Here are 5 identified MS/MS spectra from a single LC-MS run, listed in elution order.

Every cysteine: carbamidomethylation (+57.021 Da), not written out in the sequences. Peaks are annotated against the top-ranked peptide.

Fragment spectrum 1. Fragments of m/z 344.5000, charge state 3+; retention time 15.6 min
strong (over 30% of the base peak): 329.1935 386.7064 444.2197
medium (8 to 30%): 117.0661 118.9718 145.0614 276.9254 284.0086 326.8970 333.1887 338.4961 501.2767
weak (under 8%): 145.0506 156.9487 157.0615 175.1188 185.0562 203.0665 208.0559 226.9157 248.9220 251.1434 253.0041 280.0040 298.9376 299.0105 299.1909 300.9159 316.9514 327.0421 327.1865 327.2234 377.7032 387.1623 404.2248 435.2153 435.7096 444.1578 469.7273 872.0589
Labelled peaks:
175.12,y1 +R
333.19,y3 +GT
404.22,y4 +A
501.28,y5 +P
251.14,y5^2
329.19,y6^2 +R
386.71,y7^2 +D
444.22,y8^2 +D
145.06,b2 +GS
377.70,y7-H2O^2
435.22,y8-H2O^2
435.71,y8-NH3^2
117.07,a2
338.50,precursor-H2O^3
185.06,int(SD-H2O)
203.07,int(SD)
387.16,int(DDR)
Peptide call: GSDDRPAGTR (99%)

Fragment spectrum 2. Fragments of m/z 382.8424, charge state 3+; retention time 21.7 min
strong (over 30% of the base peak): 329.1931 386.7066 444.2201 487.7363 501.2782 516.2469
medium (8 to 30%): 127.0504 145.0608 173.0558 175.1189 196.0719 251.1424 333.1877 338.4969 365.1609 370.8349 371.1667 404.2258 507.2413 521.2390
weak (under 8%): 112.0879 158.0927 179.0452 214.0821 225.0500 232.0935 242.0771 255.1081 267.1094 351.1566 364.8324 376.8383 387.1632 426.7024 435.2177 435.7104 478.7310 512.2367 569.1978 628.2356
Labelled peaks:
175.12,y1 +R
333.19,y3 +GT
404.23,y4 +A
501.28,y5 +P
251.14,y5^2
329.19,y6^2 +R
386.71,y7^2 +D
444.22,y8^2 +D
487.74,y9^2 +S
516.25,y10^2 +G
173.06,b2 +DG
158.09,y1-NH3
435.22,y8-H2O^2
435.71,y8-NH3^2
478.73,y9-H2O^2
507.24,y10-H2O^2
242.08,b3-H2O
628.24,b6-H2O
145.06,a2
232.09,a3
376.84,precursor-H2O^3
387.16,int(DDR)
112.09,Imm-R-NH3
Peptide call: DGSDDRPAGTR (99%)

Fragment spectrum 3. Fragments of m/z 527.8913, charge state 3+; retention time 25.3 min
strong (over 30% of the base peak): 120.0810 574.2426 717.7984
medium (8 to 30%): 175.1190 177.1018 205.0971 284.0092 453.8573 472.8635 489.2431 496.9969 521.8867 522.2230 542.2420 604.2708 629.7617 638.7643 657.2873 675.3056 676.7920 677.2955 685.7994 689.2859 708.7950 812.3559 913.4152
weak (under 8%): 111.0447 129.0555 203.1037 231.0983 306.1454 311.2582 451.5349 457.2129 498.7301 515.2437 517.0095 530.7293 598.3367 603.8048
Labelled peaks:
175.12,y1 +R
489.24,y4 +AQD
604.27,y5 +D
675.31,y6 +A
812.36,y7 +H
913.42,y8 +T
457.21,y8^2
530.73,y9^2 +M(ox)
574.24,y10^2 +S
638.76,y11^2 +E
689.29,y12^2 +T
717.80,y13^2 +G
205.10,b2 +FG
306.15,b3 +T
522.22,b5 +ES
657.29,y6-H2O
498.73,y9-CH4SO^2
542.24,y10-CH4SO^2
629.76,y11-H2O^2
685.80,y13-CH4SO^2
708.80,y13-H2O^2
177.10,a2
521.89,precursor-H2O^3
203.10,int(TE-CO)
231.10,int(TE)
120.08,Imm-F
Peptide call: FGTESM(ox)THADAQDR (99%)

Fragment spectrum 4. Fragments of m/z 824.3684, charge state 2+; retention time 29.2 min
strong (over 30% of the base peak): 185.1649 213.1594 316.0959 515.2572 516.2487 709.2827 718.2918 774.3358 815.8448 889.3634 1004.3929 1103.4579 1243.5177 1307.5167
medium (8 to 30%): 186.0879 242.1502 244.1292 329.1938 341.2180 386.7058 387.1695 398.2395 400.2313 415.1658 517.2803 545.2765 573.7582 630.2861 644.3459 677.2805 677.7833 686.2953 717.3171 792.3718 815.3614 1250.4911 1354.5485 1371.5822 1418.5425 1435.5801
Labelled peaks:
244.13,y3 +PAG
400.23,y4 +R
515.26,y5 +D
630.29,y6 +D
717.32,y7 +S
774.34,y8 +G
889.36,y9 +D
1004.39,y10 +D
1103.46,y11 +V
1250.49,y12 +M(ox)
1307.52,y13 +G
1435.58,y14 +Q
718.29,y14^2
213.16,b2 +VL
341.22,b3 +Q
398.24,b4 +G
545.28,b5 +M(ox)
644.35,b6 +V
1243.52,y13-CH4SO
1371.58,y14-CH4SO
1418.54,y14-NH3
686.30,y14-CH4SO^2
709.28,y14-H2O^2
185.16,a2
517.28,a5
792.37,precursor-CH4SO^2
815.36,precursor-H2O^2
186.09,int(QG)
242.15,int(LQ)
Peptide call: VLQGM(ox)VDDGSDDRPAG (99%)

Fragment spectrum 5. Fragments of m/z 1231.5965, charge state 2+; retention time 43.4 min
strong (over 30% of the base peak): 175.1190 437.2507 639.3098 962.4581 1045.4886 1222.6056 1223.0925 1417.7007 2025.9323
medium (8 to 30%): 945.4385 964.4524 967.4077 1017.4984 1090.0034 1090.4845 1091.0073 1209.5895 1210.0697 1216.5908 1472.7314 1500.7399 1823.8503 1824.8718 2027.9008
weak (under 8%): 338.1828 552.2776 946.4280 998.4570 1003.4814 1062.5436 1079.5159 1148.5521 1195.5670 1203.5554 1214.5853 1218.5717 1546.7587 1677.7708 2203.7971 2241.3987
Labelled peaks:
175.12,y1 +R
338.18,y2 +Y
437.25,y3 +V
552.28,y4 +D
639.31,y5 +S
962.46,y8 +PPE
1148.55,y10 +SV
1417.70,y13 +PTA
1045.49,b10
2025.93,b20
945.44,y8-NH3
1017.50,a10
Peptide call: ALGETPLM(ox)SEPTASVPPESDVYR (90%)

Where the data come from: Biological source: Homo sapiens. The method of fragmentation was HCD.